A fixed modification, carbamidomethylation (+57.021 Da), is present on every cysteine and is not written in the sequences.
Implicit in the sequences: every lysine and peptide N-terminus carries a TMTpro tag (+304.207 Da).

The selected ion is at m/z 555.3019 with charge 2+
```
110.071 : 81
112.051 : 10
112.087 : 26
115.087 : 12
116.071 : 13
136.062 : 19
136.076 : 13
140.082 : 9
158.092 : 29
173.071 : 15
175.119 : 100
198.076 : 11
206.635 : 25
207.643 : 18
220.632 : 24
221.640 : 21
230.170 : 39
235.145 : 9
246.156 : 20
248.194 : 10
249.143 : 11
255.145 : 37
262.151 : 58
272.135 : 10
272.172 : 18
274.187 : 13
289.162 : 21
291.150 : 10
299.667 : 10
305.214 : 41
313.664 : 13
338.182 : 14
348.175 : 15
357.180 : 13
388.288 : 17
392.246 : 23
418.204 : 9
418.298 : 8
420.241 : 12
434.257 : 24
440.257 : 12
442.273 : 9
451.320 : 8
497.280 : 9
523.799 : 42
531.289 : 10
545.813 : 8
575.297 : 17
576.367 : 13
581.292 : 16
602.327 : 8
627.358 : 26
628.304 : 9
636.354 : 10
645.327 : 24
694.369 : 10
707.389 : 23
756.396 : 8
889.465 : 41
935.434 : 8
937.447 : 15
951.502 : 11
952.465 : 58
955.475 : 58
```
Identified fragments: y1 = 175.12, whole tag = 305.21, y2-NH3 = 255.15, y1-NH3 = 158.09, Imm-R-NH3 = 112.09, b4 = 707.39, y2 = 272.17, y5 = 575.30, b3 = 636.35
Suggested sequence: TETAMPR, almost certain, 99%
Formula: C40[13C]7H81N11[15N]2O15S | Calculated mass: 1108.5871 Da | Intensity explained: 23% | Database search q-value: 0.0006 | Order taken from the database: T1-E2

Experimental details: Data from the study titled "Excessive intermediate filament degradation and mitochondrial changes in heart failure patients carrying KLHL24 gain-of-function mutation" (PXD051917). The sample derives from Homo sapiens. Proteins were proteolysed with trypsin. Instrument: Orbitrap Exploris 480 (fragmentation by HCD).